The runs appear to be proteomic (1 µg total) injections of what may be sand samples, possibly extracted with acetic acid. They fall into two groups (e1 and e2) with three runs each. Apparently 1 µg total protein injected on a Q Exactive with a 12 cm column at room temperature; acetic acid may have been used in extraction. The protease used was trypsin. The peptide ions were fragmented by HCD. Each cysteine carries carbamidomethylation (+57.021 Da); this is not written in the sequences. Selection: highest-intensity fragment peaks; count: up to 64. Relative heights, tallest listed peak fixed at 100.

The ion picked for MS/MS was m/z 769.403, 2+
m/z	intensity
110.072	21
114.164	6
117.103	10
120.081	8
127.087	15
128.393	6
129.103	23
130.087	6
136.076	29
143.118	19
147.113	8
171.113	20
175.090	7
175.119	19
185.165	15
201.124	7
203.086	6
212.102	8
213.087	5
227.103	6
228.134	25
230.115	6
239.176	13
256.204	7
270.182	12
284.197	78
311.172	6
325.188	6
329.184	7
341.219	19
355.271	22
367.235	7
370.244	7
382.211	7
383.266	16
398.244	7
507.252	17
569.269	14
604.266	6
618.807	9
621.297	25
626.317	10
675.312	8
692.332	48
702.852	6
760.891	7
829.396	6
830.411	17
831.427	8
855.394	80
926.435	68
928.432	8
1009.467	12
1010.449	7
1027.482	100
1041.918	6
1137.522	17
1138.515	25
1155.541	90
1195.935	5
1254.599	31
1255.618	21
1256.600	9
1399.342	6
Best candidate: LGIVQTAYANGSSTR (confidence 0.99)
Mods: none | Intensity explained: 74% | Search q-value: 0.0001 | Precursor neutral mass: 1536.791 Da | Stretches of unproven order: L1-G2, G11-T14
Peak assignments:
y1 175.119
y5 507.252
y6 621.297
y7 692.332
y8 855.394
y9 926.435
y10 1027.482
y11 1155.541
y12 1254.599
b2 171.113
b3 284.197
b4 383.266
y6-NH3 604.266
y7-NH3 675.312
y10-H2O 1009.467
y10-NH3 1010.449
y11-H2O 1137.522
y11-NH3 1138.515
y11-H2O(2+) 569.269
y12-H2O(2+) 618.807
a2 143.118
a3 256.204
a4 355.271
parent-NH3(2+) 760.891
internal QT-H2O 212.102
internal VQ 228.134
internal QT 230.115
internal GIV 270.182
internal VQT-H2O 311.172
internal VQT 329.184
internal IVQ 341.219
Imm-Y 136.076